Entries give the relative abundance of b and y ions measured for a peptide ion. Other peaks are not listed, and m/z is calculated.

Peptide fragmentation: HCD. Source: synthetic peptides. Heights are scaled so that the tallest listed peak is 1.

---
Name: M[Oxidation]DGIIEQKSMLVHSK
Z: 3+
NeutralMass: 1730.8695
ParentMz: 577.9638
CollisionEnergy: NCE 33
peaks:
  - peak_mz: 147.113
    y: 0.429
    ion: "y1"
  - peak_mz: 234.145
    y: 0.498
    ion: "y2"
  - peak_mz: 263.070
    y: 0.521
    ion: "b2"
  - peak_mz: 320.091
    y: 0.279
    ion: "b3"
  - peak_mz: 371.204
    y: 0.644
    ion: "y3"
  - peak_mz: 433.175
    y: 0.161
    ion: "b4"
  - peak_mz: 465.265
    y: 0.093
    ion: "y8++"
  - peak_mz: 470.272
    y: 0.272
    ion: "y4"
  - peak_mz: 529.295
    y: 0.143
    ion: "y9++"
  - peak_mz: 583.356
    y: 0.186
    ion: "y5"
  - peak_mz: 593.816
    y: 0.250
    ion: "y10++"
  - peak_mz: 650.358
    y: 0.796
    ion: "y11++"
  - peak_mz: 706.900
    y: 0.157
    ion: "y12++"
  - peak_mz: 714.397
    y: 0.340
    ion: "y6"
  - peak_mz: 735.411
    y: 0.384
    ion: "y13++"
  - peak_mz: 792.924
    y: 0.238
    ion: "y14++"
  - peak_mz: 801.429
    y: 1.000
    ion: "y7"
  - peak_mz: 929.524
    y: 0.321
    ion: "y8"

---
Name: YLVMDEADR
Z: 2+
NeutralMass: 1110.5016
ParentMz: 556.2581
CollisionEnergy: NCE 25
peaks:
  - peak_mz: 175.119
    y: 0.030
    ion: "y1"
  - peak_mz: 277.155
    y: 0.618
    ion: "b2"
  - peak_mz: 290.146
    y: 0.009
    ion: "y2"
  - peak_mz: 361.183
    y: 0.027
    ion: "y3"
  - peak_mz: 376.223
    y: 0.145
    ion: "b3"
  - peak_mz: 418.184
    y: 0.078
    ion: "y7++"
  - peak_mz: 474.726
    y: 0.019
    ion: "y8++"
  - peak_mz: 490.226
    y: 0.070
    ion: "y4"
  - peak_mz: 507.264
    y: 0.017
    ion: "b4"
  - peak_mz: 605.253
    y: 0.240
    ion: "y5"
  - peak_mz: 622.291
    y: 0.011
    ion: "b5"
  - peak_mz: 736.293
    y: 0.608
    ion: "y6"
  - peak_mz: 822.370
    y: 0.002
    ion: "b7"
  - peak_mz: 835.361
    y: 1.000
    ion: "y7"
  - peak_mz: 948.445
    y: 0.084
    ion: "y8"

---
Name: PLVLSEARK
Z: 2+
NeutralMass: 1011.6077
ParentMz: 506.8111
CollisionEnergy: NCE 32
peaks:
  - peak_mz: 147.113
    y: 0.043
    ion: "y1"
  - peak_mz: 211.144
    y: 0.990
    ion: "b2"
  - peak_mz: 295.666
    y: 0.006
    ion: "y5++"
  - peak_mz: 303.214
    y: 0.012
    ion: "y2"
  - peak_mz: 310.213
    y: 0.401
    ion: "b3"
  - peak_mz: 352.208
    y: 0.044
    ion: "y6++"
  - peak_mz: 374.251
    y: 0.146
    ion: "y3"
  - peak_mz: 401.743
    y: 0.082
    ion: "y7++"
  - peak_mz: 423.297
    y: 0.043
    ion: "b4"
  - peak_mz: 433.758
    y: 0.019
    ion: "b8++"
  - peak_mz: 458.285
    y: 0.087
    ion: "y8++"
  - peak_mz: 503.294
    y: 0.079
    ion: "y4"
  - peak_mz: 510.329
    y: 0.009
    ion: "b5"
  - peak_mz: 590.326
    y: 0.513
    ion: "y5"
  - peak_mz: 639.371
    y: 0.011
    ion: "b6"
  - peak_mz: 703.410
    y: 0.838
    ion: "y6"
  - peak_mz: 802.478
    y: 1.000
    ion: "y7"
  - peak_mz: 866.509
    y: 0.009
    ion: "b8"
  - peak_mz: 915.562
    y: 0.266
    ion: "y8"

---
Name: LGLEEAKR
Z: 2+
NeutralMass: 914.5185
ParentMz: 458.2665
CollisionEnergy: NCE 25
peaks:
  - peak_mz: 171.113
    y: 0.167
    ion: "b2"
  - peak_mz: 175.119
    y: 0.122
    ion: "y1"
  - peak_mz: 284.197
    y: 0.125
    ion: "b3"
  - peak_mz: 303.214
    y: 0.037
    ion: "y2"
  - peak_mz: 316.672
    y: 0.056
    ion: "y5++"
  - peak_mz: 373.214
    y: 0.636
    ion: "y6++"
  - peak_mz: 374.251
    y: 0.158
    ion: "y3"
  - peak_mz: 401.725
    y: 1.000
    ion: "y7++"
  - peak_mz: 413.239
    y: 0.071
    ion: "b4"
  - peak_mz: 503.294
    y: 0.403
    ion: "y4"
  - peak_mz: 542.282
    y: 0.020
    ion: "b5"
  - peak_mz: 613.319
    y: 0.014
    ion: "b6"
  - peak_mz: 632.336
    y: 0.645
    ion: "y5"
  - peak_mz: 741.414
    y: 0.006
    ion: "b7"
  - peak_mz: 745.420
    y: 0.186
    ion: "y6"
  - peak_mz: 802.442
    y: 0.404
    ion: "y7"

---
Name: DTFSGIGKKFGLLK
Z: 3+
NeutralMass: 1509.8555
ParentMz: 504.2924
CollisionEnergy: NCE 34
peaks:
  - peak_mz: 147.113
    y: 0.243
    ion: "y1"
  - peak_mz: 217.082
    y: 0.273
    ion: "b2"
  - peak_mz: 260.197
    y: 0.113
    ion: "y2"
  - peak_mz: 289.189
    y: 0.005
    ion: "y5++"
  - peak_mz: 353.237
    y: 0.015
    ion: "y6++"
  - peak_mz: 364.150
    y: 0.011
    ion: "b3"
  - peak_mz: 373.281
    y: 0.016
    ion: "y3"
  - peak_mz: 417.284
    y: 0.012
    ion: "y7++"
  - peak_mz: 430.302
    y: 0.049
    ion: "y4"
  - peak_mz: 445.795
    y: 0.108
    ion: "y8++"
  - peak_mz: 502.337
    y: 0.079
    ion: "y9++"
  - peak_mz: 530.847
    y: 0.318
    ion: "y10++"
  - peak_mz: 574.364
    y: 0.957
    ion: "y11++"
  - peak_mz: 577.371
    y: 0.081
    ion: "y5"
  - peak_mz: 647.898
    y: 1.000
    ion: "y12++"
  - peak_mz: 698.422
    y: 0.049
    ion: "y13++"
  - peak_mz: 705.466
    y: 0.076
    ion: "y6"
  - peak_mz: 833.561
    y: 0.029
    ion: "y7"
  - peak_mz: 890.582
    y: 0.145
    ion: "y8"
  - peak_mz: 1003.666
    y: 0.014
    ion: "y9"
  - peak_mz: 1060.688
    y: 0.025
    ion: "y10"
  - peak_mz: 1147.720
    y: 0.012
    ion: "y11"

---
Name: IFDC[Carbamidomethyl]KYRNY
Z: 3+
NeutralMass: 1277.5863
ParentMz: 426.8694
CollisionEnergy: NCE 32
peaks:
  - peak_mz: 182.081
    y: 0.107
    ion: "y1"
  - peak_mz: 261.160
    y: 0.023
    ion: "b2"
  - peak_mz: 296.124
    y: 0.044
    ion: "y2"
  - peak_mz: 372.195
    y: 0.068
    ion: "y5++"
  - peak_mz: 376.187
    y: 0.021
    ion: "b3"
  - peak_mz: 452.211
    y: 0.946
    ion: "y6++"
  - peak_mz: 509.724
    y: 0.336
    ion: "y7++"
  - peak_mz: 583.258
    y: 0.349
    ion: "y8++"
  - peak_mz: 615.289
    y: 1.000
    ion: "y4"
  - peak_mz: 743.383
    y: 0.502
    ion: "y5"
  - peak_mz: 903.414
    y: 0.385
    ion: "y6"
  - peak_mz: 1018.441
    y: 0.202
    ion: "y7"

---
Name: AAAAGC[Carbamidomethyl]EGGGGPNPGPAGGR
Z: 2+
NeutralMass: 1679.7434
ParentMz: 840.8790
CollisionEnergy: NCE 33
peaks:
  - peak_mz: 143.081
    y: 0.121
    ion: "b2"
  - peak_mz: 175.119
    y: 0.041
    ion: "y1"
  - peak_mz: 214.119
    y: 0.259
    ion: "b3"
  - peak_mz: 232.140
    y: 0.047
    ion: "y2"
  - peak_mz: 285.156
    y: 0.070
    ion: "b4"
  - peak_mz: 289.162
    y: 0.149
    ion: "y3"
  - peak_mz: 342.177
    y: 0.049
    ion: "b5"
  - peak_mz: 360.199
    y: 0.028
    ion: "y4"
  - peak_mz: 457.252
    y: 0.238
    ion: "y5"
  - peak_mz: 497.247
    y: 0.007
    ion: "y12++"
  - peak_mz: 502.208
    y: 0.034
    ion: "b6"
  - peak_mz: 514.273
    y: 0.131
    ion: "y6"
  - peak_mz: 525.757
    y: 0.007
    ion: "y13++"
  - peak_mz: 590.279
    y: 0.007
    ion: "y14++"
  - peak_mz: 611.326
    y: 1.000
    ion: "y7"
  - peak_mz: 631.250
    y: 0.034
    ion: "b7"
  - peak_mz: 688.272
    y: 0.016
    ion: "b8"
  - peak_mz: 698.805
    y: 0.023
    ion: "y16++"
  - peak_mz: 725.369
    y: 0.038
    ion: "y8"
  - peak_mz: 734.323
    y: 0.015
    ion: "y17++"
  - peak_mz: 745.293
    y: 0.019
    ion: "b9"
  - peak_mz: 769.842
    y: 0.010
    ion: "y18++"
  - peak_mz: 802.315
    y: 0.026
    ion: "b10"
  - peak_mz: 822.422
    y: 0.229
    ion: "y9"
  - peak_mz: 859.336
    y: 0.036
    ion: "b11"
  - peak_mz: 879.443
    y: 0.168
    ion: "y10"
  - peak_mz: 936.465
    y: 0.183
    ion: "y11"
  - peak_mz: 993.486
    y: 0.187
    ion: "y12"
  - peak_mz: 1050.508
    y: 0.515
    ion: "y13"
  - peak_mz: 1070.432
    y: 0.046
    ion: "b13"
  - peak_mz: 1179.550
    y: 0.262
    ion: "y14"
  - peak_mz: 1224.506
    y: 0.011
    ion: "b15"
  - peak_mz: 1339.581
    y: 0.097
    ion: "y15"
  - peak_mz: 1396.602
    y: 0.254
    ion: "y16"
  - peak_mz: 1467.639
    y: 0.051
    ion: "y17"

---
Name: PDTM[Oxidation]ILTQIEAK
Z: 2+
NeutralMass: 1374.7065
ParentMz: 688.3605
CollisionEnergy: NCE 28
peaks:
  - peak_mz: 147.113
    y: 0.191
    ion: "y1"
  - peak_mz: 213.087
    y: 0.440
    ion: "b2"
  - peak_mz: 218.150
    y: 0.512
    ion: "y2"
  - peak_mz: 314.135
    y: 0.312
    ion: "b3"
  - peak_mz: 347.193
    y: 0.243
    ion: "y3"
  - peak_mz: 460.277
    y: 0.209
    ion: "y4"
  - peak_mz: 461.170
    y: 0.533
    ion: "b4"
  - peak_mz: 531.797
    y: 0.021
    ion: "y9++"
  - peak_mz: 574.254
    y: 0.462
    ion: "b5"
  - peak_mz: 582.321
    y: 0.198
    ion: "y10++"
  - peak_mz: 588.335
    y: 0.182
    ion: "y5"
  - peak_mz: 687.338
    y: 0.267
    ion: "b6"
  - peak_mz: 689.383
    y: 0.778
    ion: "y6"
  - peak_mz: 788.386
    y: 0.069
    ion: "b7"
  - peak_mz: 802.467
    y: 1.000
    ion: "y7"
  - peak_mz: 915.551
    y: 0.623
    ion: "y8"
  - peak_mz: 916.444
    y: 0.109
    ion: "b8"
  - peak_mz: 1029.529
    y: 0.115
    ion: "b9"
  - peak_mz: 1062.586
    y: 0.206
    ion: "y9"
  - peak_mz: 1158.571
    y: 0.149
    ion: "b10"
  - peak_mz: 1163.634
    y: 0.312
    ion: "y10"
  - peak_mz: 1229.608
    y: 0.052
    ion: "b11"
  - peak_mz: 1278.661
    y: 0.211
    ion: "y11"